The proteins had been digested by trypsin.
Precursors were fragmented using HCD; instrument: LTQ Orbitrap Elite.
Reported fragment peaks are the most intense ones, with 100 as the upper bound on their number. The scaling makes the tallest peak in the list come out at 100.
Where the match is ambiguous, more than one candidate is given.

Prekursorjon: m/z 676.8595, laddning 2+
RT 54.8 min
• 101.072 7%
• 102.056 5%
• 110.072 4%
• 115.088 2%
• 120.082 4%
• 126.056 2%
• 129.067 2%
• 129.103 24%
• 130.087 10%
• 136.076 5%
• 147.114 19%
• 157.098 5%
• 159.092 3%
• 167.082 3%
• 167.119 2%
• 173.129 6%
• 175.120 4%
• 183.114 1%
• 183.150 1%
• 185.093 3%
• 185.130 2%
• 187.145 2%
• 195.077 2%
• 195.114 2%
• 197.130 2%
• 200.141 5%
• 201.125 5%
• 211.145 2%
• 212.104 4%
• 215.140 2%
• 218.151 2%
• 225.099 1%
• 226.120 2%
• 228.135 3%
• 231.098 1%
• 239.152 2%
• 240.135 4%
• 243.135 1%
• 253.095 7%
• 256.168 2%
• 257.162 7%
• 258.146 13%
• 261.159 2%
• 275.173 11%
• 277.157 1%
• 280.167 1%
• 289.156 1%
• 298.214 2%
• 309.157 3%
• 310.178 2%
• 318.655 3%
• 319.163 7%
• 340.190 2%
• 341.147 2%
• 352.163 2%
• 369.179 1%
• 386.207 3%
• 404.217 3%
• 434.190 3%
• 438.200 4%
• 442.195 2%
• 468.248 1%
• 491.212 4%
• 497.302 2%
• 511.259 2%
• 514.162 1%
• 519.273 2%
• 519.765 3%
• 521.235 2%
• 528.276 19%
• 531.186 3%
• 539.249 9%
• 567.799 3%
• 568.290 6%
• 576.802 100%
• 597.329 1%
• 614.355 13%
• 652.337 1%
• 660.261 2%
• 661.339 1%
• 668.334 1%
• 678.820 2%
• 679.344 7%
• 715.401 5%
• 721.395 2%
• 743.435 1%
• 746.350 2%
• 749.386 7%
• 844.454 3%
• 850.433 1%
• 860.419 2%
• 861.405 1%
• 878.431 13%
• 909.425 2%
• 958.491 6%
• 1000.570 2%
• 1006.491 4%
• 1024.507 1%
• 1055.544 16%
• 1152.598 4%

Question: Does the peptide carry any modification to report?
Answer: No, none to report.

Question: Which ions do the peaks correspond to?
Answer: y(1) +K at 147.11, y(2) +Q at 275.17, y(3) +E at 404.22, y(5) +PL at 614.36, y(6) +T at 715.40, y(7) +E at 844.45, y(8) +N at 958.49, y(9) +P at 1055.54, y(9)(2+) at 528.28, y(10) +P at 1152.60, y(10)(2+) at 576.80, b(2) +LS at 201.13, y(1)-H2O at 129.10, y(1)-NH3 at 130.09, y(2)-H2O at 257.16, y(2)-NH3 at 258.15, y(3)-H2O at 386.21, y(5)-NH3 at 597.33, y(9)-H2O(2+) at 519.27, y(9)-NH3(2+) at 519.77, y(10)-H2O(2+) at 567.80, y(10)-NH3(2+) at 568.29, b(2)-H2O at 183.11, b(3)-H2O at 280.17, a(2) at 173.13, SP-CO internal at 157.10, SP-H2O internal at 167.08, PP-CO internal at 167.12, PL-CO internal at 183.15, SP internal at 185.09, PP internal at 195.11, PL internal at 211.15, PN internal at 212.10, LE-CO internal at 215.14, ET internal at 231.10, LE internal at 243.14, PPN internal at 309.16, PLE internal at 340.19, PNE internal at 341.15, PPNE internal at 438.20, PNET internal at 442.20, PLEQ internal at 468.25, PPNET internal at 539.25, PNETPL internal at 652.34, Q immonium at 101.07, E immonium at 102.06

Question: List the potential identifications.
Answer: LSPPNETPLEQK [99%]

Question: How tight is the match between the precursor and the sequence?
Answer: The theoretical m/z is 676.8564, which gives an error of +4.5 ppm.

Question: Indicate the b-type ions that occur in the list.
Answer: b2.

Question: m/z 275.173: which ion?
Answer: m/z 275.173 corresponds to y(2), i.e. the last 2 residues (QK), charge 1+.

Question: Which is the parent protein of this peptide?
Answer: 2,4-dienoyl-CoA reductase [(3E)-enoyl-CoA-producing] (SPS20, Q59SL5), residues 215 to 226.